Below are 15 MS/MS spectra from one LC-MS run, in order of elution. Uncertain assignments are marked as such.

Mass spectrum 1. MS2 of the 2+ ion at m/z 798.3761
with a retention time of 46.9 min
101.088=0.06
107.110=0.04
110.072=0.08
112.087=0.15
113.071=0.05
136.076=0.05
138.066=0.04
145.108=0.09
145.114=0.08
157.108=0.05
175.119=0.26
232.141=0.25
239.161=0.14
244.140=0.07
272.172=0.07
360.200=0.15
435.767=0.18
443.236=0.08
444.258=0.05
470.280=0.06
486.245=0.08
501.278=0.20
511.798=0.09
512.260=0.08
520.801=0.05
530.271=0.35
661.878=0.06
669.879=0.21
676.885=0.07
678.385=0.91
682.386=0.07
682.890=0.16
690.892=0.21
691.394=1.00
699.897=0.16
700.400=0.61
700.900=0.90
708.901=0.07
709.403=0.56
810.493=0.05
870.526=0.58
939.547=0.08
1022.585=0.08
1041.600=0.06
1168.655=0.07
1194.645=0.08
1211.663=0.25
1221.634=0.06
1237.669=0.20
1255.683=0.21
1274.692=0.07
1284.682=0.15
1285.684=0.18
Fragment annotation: no ion series assigned
Rank 1: no confident match

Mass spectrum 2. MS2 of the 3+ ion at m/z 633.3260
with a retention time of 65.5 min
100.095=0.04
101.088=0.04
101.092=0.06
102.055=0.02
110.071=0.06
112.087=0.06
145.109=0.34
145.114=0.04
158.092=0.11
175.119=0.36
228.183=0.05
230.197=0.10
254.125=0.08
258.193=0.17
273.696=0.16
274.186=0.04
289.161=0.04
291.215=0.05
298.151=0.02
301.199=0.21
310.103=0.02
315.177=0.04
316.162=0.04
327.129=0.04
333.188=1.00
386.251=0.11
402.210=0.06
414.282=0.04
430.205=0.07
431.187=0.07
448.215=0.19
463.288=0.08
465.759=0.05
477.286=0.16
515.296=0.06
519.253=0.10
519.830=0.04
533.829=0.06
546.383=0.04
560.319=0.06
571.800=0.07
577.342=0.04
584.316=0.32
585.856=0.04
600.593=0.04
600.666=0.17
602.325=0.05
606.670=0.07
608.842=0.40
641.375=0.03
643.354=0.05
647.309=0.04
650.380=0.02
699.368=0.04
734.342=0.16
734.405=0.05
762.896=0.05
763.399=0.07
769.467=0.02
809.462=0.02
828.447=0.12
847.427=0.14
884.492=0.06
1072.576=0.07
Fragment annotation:
333.188: b2
145.109: tag ion
600.666: prec-H3PO4+++
515.296: b4-H2O
402.210: b3-H2O
734.405: y12-H3PO4++
291.215: y1
602.325: b5-H3PO4
274.186: y1-NH3
315.177: b2-H2O
809.462: y6
102.055: imm E
Rank 1: [iTRAQ4plex]-TSSIS[Phospho]FEILGFNSK[iTRAQ4plex]
Reliability: very weak
Other candidates: [iTRAQ4plex]-TSS[Phospho]ISFEILGFNSK[iTRAQ4plex] [very weak]; [iTRAQ4plex]-TS[Phospho]SISFEILGFNSK[iTRAQ4plex] [very weak]

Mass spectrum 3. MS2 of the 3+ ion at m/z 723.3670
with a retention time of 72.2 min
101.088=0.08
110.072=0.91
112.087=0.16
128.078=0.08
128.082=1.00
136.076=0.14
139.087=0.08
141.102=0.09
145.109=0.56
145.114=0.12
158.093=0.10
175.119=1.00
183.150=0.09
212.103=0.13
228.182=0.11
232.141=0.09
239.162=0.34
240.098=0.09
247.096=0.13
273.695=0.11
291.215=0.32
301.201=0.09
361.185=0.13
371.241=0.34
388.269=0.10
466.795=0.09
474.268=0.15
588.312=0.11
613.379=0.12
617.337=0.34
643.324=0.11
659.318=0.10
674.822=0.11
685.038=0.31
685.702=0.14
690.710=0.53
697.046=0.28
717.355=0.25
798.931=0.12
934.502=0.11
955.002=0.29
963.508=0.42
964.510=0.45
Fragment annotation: no ion series assigned
Rank 1: unknown

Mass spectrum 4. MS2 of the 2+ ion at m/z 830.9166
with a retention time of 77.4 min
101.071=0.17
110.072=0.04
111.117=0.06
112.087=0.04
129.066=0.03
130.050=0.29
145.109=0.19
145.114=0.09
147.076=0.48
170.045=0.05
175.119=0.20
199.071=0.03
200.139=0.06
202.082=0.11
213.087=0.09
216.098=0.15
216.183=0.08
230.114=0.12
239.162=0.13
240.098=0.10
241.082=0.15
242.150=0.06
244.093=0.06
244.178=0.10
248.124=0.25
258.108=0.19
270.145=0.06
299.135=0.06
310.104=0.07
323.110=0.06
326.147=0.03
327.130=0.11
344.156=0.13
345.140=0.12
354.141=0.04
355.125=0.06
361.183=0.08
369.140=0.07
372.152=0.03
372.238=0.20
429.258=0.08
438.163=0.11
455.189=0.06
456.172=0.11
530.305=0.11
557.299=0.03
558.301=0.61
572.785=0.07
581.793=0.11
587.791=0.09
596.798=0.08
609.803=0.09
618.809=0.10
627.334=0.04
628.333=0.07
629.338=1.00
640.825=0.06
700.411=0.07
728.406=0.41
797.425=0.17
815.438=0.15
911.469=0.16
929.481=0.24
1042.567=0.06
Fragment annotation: no ion series assigned
Rank 1: unknown

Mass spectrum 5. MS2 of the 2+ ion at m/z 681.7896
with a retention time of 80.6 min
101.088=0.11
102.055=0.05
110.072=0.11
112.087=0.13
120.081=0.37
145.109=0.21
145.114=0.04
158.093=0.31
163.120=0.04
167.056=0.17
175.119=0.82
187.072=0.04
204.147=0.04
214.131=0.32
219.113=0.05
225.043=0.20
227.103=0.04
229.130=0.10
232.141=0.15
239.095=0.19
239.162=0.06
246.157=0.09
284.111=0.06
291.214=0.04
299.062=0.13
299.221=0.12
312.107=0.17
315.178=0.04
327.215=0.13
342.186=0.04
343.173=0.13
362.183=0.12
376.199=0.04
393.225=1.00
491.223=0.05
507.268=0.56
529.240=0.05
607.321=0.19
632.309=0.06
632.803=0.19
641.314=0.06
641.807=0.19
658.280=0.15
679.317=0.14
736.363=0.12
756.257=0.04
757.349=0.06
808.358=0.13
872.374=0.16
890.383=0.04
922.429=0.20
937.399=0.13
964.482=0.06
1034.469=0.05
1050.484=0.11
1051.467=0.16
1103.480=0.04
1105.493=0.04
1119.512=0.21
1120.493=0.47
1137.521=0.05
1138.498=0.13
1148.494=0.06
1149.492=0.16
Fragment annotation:
175.119: y1
158.093: y1-NH3
145.109: tag ion
922.429: y7
632.803: prec-H3PO4++
312.107: b1
1051.467: y8
112.087: imm R-NH3
343.173: b2-H3PO4
229.130: y2-NH3
246.157: y2
284.111: a1
102.055: imm E
1034.469: y8-NH3
Rank 1: [iTRAQ4plex]-S[Phospho]ERC[Carbamidomethyl]C[Carbamidomethyl]SLAR
Reliability: very weak

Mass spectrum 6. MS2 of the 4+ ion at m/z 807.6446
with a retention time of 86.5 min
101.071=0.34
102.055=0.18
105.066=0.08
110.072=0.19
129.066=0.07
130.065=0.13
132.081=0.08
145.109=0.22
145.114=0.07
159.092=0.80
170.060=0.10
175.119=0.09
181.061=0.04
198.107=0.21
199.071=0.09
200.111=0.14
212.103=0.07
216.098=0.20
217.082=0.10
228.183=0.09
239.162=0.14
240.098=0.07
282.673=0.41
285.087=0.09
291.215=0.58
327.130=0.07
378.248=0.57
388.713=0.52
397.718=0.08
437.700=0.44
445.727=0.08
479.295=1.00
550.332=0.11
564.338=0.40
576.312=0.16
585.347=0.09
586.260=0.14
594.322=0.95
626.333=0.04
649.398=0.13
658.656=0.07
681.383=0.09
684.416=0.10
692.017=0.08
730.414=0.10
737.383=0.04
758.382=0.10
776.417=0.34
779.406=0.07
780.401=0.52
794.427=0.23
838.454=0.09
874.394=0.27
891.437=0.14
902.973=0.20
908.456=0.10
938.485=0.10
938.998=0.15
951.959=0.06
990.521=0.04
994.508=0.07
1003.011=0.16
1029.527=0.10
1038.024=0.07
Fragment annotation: no ion series assigned
Rank 1: no reliable match

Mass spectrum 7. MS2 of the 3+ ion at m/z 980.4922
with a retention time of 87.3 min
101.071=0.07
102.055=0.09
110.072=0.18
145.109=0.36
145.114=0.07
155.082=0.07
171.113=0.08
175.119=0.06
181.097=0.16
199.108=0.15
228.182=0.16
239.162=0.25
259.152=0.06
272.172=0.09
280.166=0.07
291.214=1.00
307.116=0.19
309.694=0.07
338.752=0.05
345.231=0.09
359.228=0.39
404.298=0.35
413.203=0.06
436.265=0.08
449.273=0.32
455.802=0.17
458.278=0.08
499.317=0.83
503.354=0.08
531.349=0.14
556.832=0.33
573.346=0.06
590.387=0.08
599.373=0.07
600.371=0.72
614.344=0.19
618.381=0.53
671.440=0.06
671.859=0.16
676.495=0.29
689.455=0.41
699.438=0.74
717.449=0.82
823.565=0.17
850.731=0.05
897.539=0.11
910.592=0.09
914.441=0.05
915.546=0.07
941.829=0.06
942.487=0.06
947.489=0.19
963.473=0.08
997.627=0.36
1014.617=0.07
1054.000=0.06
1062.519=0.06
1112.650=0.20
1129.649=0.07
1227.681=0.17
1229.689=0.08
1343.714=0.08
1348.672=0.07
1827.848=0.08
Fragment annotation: no ion series assigned
Rank 1: none found

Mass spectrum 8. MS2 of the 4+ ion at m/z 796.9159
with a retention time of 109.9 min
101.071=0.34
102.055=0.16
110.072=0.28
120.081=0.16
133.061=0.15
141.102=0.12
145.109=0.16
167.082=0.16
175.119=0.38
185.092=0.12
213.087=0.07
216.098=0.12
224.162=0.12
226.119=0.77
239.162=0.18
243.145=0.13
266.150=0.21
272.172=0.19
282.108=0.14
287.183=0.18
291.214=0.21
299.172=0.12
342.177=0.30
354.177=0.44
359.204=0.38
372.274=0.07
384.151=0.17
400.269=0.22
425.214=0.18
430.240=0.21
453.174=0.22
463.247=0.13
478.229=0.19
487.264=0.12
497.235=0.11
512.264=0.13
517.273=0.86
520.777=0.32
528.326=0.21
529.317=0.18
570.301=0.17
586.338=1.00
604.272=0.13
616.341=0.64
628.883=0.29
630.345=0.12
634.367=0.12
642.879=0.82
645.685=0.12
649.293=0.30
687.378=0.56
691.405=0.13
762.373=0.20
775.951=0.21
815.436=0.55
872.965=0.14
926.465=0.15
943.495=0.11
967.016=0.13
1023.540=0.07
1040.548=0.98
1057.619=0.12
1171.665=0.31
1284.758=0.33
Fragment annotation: no ion series assigned
Rank 1: no reliable match

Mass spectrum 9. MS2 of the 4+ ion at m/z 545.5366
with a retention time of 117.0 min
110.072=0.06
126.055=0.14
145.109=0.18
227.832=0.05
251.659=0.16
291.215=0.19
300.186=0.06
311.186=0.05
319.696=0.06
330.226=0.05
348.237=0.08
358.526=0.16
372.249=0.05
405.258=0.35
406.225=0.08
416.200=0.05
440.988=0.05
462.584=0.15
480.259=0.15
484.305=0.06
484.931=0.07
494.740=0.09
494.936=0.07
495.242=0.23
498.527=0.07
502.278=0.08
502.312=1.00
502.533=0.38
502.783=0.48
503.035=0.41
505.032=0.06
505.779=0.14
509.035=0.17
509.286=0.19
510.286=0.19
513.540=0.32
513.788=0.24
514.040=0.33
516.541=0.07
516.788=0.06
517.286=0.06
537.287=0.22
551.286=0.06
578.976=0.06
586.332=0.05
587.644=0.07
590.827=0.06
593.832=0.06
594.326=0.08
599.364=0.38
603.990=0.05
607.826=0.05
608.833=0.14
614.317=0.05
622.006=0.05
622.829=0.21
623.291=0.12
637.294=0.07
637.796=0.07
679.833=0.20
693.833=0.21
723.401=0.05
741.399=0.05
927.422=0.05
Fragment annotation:
502.312: y4
405.258: y3
291.215: y1
145.109: tag ion
251.659: y4++
348.237: y2
330.226: y2-H2O
Rank 1: [iTRAQ4plex]-NLGSAQSSFDLENGLPGGK[iTRAQ4plex]
Reliability: weak

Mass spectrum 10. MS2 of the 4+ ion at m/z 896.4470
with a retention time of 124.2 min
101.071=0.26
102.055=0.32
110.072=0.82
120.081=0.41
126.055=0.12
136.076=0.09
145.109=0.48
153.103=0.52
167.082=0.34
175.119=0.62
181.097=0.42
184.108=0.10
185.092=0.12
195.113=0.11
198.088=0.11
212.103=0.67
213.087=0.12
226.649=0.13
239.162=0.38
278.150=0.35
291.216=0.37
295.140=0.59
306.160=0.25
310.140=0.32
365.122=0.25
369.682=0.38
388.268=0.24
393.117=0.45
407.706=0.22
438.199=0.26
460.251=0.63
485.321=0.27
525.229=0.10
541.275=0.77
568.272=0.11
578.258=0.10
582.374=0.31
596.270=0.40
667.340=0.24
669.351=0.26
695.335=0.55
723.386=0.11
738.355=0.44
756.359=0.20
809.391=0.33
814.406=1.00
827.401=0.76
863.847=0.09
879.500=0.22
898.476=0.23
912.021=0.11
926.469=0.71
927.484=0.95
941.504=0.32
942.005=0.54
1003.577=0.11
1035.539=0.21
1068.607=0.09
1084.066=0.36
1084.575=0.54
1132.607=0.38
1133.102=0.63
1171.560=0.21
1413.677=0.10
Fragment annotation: no ion series assigned
Rank 1: no confident match

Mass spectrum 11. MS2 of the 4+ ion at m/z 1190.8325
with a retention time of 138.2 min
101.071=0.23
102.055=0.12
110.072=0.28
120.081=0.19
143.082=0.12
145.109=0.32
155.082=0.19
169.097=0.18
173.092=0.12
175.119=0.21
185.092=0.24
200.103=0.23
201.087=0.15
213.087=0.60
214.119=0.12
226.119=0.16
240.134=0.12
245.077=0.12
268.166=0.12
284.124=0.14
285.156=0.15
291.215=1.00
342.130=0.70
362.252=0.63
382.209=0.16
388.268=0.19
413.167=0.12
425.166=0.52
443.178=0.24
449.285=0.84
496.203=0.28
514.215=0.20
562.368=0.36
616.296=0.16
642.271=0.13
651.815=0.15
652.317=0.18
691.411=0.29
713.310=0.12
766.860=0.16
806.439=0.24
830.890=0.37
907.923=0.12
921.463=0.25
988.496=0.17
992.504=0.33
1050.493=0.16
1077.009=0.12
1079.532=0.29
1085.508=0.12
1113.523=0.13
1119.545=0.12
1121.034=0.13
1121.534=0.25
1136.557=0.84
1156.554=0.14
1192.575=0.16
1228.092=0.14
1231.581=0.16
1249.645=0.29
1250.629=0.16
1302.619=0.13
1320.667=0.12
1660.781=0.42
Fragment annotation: no ion series assigned
Rank 1: not identified

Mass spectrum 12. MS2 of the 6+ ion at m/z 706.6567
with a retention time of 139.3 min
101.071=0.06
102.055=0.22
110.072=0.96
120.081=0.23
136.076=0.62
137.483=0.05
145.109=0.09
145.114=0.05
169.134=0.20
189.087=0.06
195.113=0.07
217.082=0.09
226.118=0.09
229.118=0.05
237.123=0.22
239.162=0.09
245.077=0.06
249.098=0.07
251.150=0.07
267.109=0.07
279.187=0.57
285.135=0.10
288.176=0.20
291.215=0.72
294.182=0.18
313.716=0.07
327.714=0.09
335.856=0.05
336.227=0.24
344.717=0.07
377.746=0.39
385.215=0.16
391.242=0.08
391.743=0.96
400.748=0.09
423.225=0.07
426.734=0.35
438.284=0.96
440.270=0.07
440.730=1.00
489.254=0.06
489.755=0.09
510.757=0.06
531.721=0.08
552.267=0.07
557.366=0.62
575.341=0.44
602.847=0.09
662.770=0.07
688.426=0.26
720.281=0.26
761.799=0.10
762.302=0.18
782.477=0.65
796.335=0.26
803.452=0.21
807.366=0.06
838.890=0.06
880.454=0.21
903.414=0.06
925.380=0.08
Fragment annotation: no ion series assigned
Rank 1: no peptide assigned

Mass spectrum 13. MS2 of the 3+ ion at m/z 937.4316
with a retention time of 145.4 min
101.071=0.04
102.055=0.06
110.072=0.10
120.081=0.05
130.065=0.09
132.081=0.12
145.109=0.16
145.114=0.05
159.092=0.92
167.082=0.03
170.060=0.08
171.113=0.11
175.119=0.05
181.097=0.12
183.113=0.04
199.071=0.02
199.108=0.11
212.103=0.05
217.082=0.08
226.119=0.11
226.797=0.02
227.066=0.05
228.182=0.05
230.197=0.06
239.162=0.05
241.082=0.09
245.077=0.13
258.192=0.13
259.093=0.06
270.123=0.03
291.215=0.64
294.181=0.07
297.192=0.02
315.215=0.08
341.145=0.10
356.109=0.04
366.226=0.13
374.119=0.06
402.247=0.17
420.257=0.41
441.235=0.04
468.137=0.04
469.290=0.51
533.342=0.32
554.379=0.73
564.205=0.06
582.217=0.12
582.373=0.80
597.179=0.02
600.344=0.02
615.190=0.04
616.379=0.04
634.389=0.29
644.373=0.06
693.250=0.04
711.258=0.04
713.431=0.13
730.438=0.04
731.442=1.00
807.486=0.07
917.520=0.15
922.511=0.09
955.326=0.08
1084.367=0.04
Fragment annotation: no ion series assigned
Rank 1: no reliable match

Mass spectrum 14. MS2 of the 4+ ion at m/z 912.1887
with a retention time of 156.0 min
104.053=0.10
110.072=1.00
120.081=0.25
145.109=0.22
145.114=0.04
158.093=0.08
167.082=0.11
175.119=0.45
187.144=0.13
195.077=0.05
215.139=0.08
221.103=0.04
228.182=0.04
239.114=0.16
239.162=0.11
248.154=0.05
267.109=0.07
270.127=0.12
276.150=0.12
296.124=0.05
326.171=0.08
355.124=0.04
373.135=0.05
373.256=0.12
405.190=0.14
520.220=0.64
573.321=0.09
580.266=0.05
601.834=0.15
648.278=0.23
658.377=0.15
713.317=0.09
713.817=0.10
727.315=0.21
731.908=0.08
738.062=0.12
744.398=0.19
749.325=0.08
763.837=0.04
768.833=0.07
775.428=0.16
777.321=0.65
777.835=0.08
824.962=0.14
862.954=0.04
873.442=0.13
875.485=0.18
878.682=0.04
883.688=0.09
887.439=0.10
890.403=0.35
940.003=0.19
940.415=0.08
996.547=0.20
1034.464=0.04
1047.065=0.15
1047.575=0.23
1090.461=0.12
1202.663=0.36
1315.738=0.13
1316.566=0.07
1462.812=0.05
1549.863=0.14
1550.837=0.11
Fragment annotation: no ion series assigned
Rank 1: unidentified

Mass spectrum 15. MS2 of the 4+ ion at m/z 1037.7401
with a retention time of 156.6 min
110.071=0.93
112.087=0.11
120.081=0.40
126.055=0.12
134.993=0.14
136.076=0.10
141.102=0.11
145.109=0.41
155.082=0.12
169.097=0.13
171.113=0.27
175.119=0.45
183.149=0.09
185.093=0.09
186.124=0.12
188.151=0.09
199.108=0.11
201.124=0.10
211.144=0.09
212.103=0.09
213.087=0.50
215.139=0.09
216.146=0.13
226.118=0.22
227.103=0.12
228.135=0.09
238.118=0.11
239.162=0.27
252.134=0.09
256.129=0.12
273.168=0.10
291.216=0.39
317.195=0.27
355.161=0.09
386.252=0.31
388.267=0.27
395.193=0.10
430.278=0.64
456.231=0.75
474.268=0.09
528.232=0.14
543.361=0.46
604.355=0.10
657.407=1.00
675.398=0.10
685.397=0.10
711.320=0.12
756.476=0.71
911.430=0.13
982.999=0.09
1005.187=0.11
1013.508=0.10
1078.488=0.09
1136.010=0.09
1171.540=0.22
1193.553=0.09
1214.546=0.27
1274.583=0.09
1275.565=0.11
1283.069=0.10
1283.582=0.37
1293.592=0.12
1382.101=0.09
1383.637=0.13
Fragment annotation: no ion series assigned
Rank 1: unassigned

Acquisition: The biological material was derived from Mus musculus. Sample details: material: primary astrocytes; extract: singly phosphorylated peptides; fraction: 2. The proteins had been digested by trypsin. Spectrometer: Q Exactive.